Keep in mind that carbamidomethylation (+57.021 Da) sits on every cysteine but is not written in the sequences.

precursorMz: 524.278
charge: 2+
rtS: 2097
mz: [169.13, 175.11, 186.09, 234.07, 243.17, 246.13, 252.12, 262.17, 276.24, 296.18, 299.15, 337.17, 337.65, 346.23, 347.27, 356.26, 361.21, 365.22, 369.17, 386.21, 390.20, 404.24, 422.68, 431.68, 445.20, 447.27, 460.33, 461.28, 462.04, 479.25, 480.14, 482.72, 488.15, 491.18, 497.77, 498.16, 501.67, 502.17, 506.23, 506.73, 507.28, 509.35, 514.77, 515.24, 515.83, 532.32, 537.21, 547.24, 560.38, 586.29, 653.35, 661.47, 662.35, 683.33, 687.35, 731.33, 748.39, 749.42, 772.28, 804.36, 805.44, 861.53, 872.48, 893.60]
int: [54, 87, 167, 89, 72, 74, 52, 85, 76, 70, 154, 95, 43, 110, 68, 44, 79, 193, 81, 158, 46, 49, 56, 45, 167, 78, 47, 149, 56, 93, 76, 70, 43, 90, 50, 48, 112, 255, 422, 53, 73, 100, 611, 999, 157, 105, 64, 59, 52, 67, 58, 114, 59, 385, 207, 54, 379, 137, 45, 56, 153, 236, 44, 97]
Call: GPPLPPQDAR
Confidence: 90%
Close rivals: ANLSEANLSK at M+1, 5%
More than one sequence is compatible with the scan.
Modified residues: none
Monoisotopic mass: 1046.5509 Da
Bond coverage: 7 of 9
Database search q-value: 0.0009
Neutral mass: 1046.541 Da
Identified fragments under the best match: y1 175.11, b3-H2O 234.07, y2 246.13, b3 252.12, a4 337.17, y3 361.21, b4 365.22, y8²⁺ 447.27, parent-H2O²⁺ 515.24, y5 586.29, y6 683.33, b7 687.35, y8 893.60

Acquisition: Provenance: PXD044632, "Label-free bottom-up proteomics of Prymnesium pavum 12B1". Sample origin: Prymnesium parvum. Recorded for this sample: strain: 12B1; material: lyophilized cell pellet; extract: tryptic peptides (urea/SDS lysate). The peptides result from digestion with trypsin. Instrument: Orbitrap Fusion, CID. Fragments were measured at unit resolution, so match them within 0.5 m/z.